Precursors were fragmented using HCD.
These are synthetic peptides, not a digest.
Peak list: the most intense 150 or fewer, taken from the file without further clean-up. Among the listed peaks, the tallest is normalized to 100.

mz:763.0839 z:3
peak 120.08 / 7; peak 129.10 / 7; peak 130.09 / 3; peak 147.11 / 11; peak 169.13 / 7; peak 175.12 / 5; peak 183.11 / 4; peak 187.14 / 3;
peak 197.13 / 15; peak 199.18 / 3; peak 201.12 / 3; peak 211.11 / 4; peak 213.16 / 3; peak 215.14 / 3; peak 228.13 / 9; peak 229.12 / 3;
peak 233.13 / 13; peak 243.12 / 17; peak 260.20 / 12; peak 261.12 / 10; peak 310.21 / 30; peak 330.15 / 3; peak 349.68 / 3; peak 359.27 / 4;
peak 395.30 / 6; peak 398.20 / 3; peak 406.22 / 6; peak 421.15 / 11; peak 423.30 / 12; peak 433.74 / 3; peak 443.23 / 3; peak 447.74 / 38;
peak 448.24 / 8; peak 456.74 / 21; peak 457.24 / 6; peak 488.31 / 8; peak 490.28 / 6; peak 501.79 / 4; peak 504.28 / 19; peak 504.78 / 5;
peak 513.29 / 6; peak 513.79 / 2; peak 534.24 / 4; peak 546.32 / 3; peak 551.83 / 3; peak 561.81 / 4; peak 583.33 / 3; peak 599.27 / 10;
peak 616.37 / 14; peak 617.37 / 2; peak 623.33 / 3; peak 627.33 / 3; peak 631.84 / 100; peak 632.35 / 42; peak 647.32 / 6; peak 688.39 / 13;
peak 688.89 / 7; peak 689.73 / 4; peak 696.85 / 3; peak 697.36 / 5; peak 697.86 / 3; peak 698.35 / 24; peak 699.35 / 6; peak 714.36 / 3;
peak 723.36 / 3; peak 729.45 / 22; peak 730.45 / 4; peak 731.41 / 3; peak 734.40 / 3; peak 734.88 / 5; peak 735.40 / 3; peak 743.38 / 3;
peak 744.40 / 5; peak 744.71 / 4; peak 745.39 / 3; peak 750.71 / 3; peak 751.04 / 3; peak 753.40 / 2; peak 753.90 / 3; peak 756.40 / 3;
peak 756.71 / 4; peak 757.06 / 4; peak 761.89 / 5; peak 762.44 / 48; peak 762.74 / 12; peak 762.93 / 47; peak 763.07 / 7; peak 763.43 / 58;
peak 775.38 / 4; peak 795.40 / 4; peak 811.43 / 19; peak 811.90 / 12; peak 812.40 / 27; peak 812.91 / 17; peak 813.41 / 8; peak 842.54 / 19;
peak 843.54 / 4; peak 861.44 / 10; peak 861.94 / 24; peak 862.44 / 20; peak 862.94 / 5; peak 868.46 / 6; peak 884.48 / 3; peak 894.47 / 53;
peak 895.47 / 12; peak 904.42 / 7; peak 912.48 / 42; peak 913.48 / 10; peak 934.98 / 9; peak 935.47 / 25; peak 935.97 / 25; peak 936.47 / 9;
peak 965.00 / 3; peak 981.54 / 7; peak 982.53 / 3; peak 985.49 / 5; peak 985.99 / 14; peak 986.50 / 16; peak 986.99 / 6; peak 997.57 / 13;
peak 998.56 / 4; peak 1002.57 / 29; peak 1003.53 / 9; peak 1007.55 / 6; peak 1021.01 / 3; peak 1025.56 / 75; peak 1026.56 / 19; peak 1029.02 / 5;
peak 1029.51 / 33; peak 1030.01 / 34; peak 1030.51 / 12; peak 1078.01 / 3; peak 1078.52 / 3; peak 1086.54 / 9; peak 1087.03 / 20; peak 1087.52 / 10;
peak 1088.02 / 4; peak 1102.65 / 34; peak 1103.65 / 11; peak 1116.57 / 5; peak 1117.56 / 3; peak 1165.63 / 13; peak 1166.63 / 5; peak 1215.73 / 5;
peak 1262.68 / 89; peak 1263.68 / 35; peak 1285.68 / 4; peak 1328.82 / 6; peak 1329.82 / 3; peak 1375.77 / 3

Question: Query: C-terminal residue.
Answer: That is lysine (K).

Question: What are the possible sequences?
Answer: SRPEEVLTLPYC(+57.02)LLQEVLK 99%

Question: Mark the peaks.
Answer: y10++ at 631.84, y10 at 1262.68, b9 at 1025.56, b8-H2O at 894.47, b8 at 912.48, y10++ isotope at 632.35, b8-H2O++ at 447.74, y10 isotope at 1263.68, y8 at 1002.57, b6 at 698.35, y6 at 729.45, b8++ at 456.74, b9 isotope at 1026.56, b7 at 811.43, b9-H2O++ at 504.28, y7 at 842.54, LT-H2O internal at 197.13, y5 at 616.37, a9 at 997.57, PY-CO internal at 233.13, y11++ at 688.39, y9 at 1165.63, y2 at 260.20, b8-H2O isotope at 895.47, y1 at 147.11, PYC(+57.02) internal at 421.15, PY internal at 261.12, b8 isotope at 913.48, b5 at 599.27, y4 at 488.31, b8-H2O++ isotope at 448.24, y11++ isotope at 688.89, y1-H2O at 129.10, b6 isotope at 699.35, PYC(+57.02)LL internal at 647.32, b9++ at 513.29, b7++ at 406.22, b9-H2O at 1007.55, b8++ isotope at 457.24, y9 isotope at 1166.63, b9-H2O++ isotope at 504.78, y3 at 359.27, EV-H2O internal at 211.11, y7 isotope at 843.54, PYC(+57.02)LLQ internal at 775.38, LPYC(+57.02) internal at 534.24, b10++ at 561.81, b11 at 1285.68, y8++ at 501.79, y1-NH3 at 130.09, y11 at 1375.77, EV internal at 229.12, LT-CO internal at 187.14, b6++ at 349.68, b12++ at 723.36, b16++ at 965.00, y10-NH3++ at 623.33, EV-CO internal at 201.12, b12-H2O++ at 714.36, LT internal at 215.14, VL internal at 213.16, a8 at 884.48, y5 isotope at 617.37, b9++ isotope at 513.79

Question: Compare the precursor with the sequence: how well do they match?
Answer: Taking 763.0837 as the calculated m/z, the error equals +0.2 ppm.

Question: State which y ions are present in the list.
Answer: y1, y2, y3, y4, y5, y6, y7, y8, y9, y10 and y11.

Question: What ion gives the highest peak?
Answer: m/z 631.84 corresponds to y10++, i.e. the last 10 residues (PYCLLQEVLK), charge 2+.

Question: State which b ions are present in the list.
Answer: b5, b6, b7, b8, b9, b10, b11, b12 and b16.